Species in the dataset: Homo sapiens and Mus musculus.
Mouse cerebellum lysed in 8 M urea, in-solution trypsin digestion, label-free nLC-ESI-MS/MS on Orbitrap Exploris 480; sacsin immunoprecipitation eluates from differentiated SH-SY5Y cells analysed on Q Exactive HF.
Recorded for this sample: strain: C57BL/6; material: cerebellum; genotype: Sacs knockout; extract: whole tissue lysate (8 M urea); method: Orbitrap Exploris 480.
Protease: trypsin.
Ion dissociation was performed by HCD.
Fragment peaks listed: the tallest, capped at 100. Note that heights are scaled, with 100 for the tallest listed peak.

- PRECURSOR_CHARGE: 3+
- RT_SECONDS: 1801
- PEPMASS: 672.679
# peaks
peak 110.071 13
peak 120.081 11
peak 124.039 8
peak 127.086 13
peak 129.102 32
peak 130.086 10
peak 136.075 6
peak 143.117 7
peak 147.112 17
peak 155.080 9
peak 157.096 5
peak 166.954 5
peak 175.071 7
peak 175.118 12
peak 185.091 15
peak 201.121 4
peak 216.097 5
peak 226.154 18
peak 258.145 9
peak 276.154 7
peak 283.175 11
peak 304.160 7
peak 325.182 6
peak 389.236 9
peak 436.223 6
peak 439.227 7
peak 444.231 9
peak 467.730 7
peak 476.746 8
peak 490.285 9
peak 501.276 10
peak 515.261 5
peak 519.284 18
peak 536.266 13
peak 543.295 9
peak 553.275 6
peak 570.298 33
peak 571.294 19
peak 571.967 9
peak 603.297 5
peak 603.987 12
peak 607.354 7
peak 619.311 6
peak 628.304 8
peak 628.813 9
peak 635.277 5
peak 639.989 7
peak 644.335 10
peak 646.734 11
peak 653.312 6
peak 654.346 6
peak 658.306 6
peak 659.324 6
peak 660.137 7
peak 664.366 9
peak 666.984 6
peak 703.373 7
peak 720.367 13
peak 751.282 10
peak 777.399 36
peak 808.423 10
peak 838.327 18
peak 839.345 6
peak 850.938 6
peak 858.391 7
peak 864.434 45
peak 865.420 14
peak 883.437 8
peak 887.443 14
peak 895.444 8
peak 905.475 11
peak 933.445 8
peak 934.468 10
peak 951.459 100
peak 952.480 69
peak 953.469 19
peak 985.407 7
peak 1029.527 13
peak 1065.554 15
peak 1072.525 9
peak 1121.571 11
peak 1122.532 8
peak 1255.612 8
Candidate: GPKPGGLGSGSGISSGTETLEK, confident
Matched intensity: 50%
From protein: OTU domain-containing protein 7B (Otud7b, B2RUR8)
Protein positions: 529-550
Order not shown by the fragments: G1-P2, P4-L7, S9-G10, T17-E18
What each peak is: y1 = 147.112 | y2 = 276.154 | y3 = 389.236 | y4 = 490.285 | y6 = 720.367 | y7 = 777.399 | y8 = 864.434 | y9 = 951.459 | y11 = 1121.571 | b2 = 155.080 | b3 = 283.175 | b7 = 607.354 | b8 = 664.366 | b10 = 808.423 | b12 = 952.480 | b12 2+ = 476.746 | b13 = 1065.554 | y1-H2O = 129.102 | y1-NH3 = 130.086 | y2-H2O = 258.145 | y9-H2O = 933.445 | y9-NH3 2+ = 467.730 | b11-H2O 2+ = 439.227 | b12-H2O = 934.468 | a2 = 127.086 | int SS = 175.071 | int IS = 201.121 | int PK = 226.154